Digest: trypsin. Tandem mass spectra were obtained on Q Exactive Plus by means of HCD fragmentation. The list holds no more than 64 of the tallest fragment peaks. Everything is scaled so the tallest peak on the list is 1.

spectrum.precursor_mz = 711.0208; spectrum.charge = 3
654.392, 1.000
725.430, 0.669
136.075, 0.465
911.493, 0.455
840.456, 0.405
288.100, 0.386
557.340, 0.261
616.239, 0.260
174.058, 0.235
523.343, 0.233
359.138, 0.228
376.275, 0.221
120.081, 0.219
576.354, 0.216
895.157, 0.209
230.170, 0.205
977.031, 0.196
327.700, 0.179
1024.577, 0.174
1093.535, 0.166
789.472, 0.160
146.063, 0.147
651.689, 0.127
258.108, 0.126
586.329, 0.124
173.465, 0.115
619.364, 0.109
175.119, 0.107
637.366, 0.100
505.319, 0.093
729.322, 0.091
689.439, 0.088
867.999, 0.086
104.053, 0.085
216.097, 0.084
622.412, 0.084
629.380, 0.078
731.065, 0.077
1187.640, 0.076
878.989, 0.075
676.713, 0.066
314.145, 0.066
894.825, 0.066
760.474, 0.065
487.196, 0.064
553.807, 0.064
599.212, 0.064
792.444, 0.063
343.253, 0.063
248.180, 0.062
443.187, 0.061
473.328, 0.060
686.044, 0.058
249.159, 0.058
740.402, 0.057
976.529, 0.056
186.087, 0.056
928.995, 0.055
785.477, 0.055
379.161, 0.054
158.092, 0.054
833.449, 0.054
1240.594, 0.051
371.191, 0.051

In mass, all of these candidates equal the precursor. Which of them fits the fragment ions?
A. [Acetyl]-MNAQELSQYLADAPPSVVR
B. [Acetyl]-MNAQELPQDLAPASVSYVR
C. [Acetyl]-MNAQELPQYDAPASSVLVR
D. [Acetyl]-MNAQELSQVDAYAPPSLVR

The answer is A. b and y ion matches: 15 for A, 7 for B, 7 for C and 8 for D.

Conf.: 99%
Fragment assignments: imm. M at 104.053, imm. Y at 136.075, a1 at 146.063, y1-NH3 at 158.092, b1 at 174.058, y1 at 175.119, int(NA) at 186.087, int(SQ) at 216.097, int(QE) at 258.108, b2 at 288.100, int(NAQ) at 314.145, y6 2+ at 327.700, b3 at 359.138, int(QEL) at 371.191, int(SQY) at 379.161, int(NAQE) at 443.187, b4 at 487.196, y5 at 557.340, b5-NH3 at 599.212, b5 at 616.239, y6-NH3 at 637.366, y6 at 654.392, y7 at 725.430, b6 at 729.322, y8 at 840.456, y9 at 911.493, y10 at 1024.577, y11 at 1187.640